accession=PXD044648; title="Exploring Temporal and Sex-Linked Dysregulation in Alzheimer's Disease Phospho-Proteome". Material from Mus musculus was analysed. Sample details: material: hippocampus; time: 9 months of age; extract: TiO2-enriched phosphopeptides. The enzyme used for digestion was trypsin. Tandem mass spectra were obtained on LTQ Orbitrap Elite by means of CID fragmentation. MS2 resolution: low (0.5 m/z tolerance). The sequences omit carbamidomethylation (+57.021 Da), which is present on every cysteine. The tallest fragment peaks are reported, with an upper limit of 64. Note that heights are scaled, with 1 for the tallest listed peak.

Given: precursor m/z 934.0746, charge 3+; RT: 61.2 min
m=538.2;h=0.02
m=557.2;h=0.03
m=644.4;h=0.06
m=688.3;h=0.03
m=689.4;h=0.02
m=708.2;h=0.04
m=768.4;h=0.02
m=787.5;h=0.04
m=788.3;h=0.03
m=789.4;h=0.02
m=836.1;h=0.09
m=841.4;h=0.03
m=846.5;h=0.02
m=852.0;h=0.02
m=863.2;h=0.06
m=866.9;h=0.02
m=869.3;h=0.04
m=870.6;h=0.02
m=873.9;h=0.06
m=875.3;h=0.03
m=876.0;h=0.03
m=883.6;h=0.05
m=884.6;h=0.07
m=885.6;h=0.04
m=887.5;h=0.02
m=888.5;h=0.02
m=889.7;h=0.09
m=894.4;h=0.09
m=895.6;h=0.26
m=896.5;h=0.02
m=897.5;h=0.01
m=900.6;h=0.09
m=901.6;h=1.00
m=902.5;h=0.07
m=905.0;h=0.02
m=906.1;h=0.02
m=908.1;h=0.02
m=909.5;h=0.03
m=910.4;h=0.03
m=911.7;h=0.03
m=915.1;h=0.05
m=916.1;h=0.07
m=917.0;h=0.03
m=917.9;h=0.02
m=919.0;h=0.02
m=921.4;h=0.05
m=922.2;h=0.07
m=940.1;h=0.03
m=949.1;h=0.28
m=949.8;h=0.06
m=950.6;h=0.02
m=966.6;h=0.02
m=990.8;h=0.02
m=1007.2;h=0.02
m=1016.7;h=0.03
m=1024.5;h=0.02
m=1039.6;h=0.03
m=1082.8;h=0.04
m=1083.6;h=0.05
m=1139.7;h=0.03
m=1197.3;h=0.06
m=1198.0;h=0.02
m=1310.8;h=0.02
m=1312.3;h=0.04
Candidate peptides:
1. T[+79.9663]PEDIST[+79.9663]PPEGTKPCLQTPVTSER | moderate, 80%
2. T[+79.9663]PEDIS[+79.9663]TPPEGTKPCLQTPVTSER | very weak, 15%
The fragments leave the site open.
Protein match: Ankyrin-2 (Ank2, Q8C8R3)
Taxon: Mus musculus
Neutral mass: 2799.202 Da
Peak labels (first sequence): 688.3 -> y_6, 689.4 -> y_6 13C, 787.5 -> y_14++, 900.6 -> y_16++, 901.6 -> p-H3PO4+++, 949.1 -> y_17++, 1039.6 -> y_18++, 1139.7 -> y_20++